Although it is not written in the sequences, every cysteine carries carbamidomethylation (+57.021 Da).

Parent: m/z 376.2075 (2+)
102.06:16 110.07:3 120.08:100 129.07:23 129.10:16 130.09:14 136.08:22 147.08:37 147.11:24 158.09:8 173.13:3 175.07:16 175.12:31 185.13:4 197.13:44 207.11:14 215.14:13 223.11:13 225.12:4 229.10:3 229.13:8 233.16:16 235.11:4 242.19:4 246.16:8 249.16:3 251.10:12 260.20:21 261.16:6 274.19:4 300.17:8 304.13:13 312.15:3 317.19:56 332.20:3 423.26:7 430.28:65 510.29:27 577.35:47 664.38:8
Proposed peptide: SSFLAAR
Match confidence: 0.99
Mods: none | Calculated monoisotopic mass: 750.4024 Da | Explained intensity: 62% | Bond coverage: 6 of 6 | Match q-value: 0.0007 | Source protein: Nucleolar protein 6 (Nol6, Q8R5K4) | Neutral mass: 750.400 Da | Order taken from the database: none
Annotation: 175.12 y1+, 246.16 y2+, 317.19 y3+, 430.28 y4+, 577.35 y5+, 664.38 y6+, 175.07 b2+, 158.09 y1-NH3+, 229.13 y2-NH3+, 300.17 y3-NH3+, 304.13 b3-H2O+, 147.08 a2+, 185.13 int. LA, 207.11 int. SF-CO, 233.16 int. FL-CO, 235.11 int. SF, 261.16 int. FL, 332.20 int. FLA, 120.08 immonium F

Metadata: The sample was obtained from Mus musculus. The proteins underwent trypsin digestion. The peptides were measured on Q Exactive.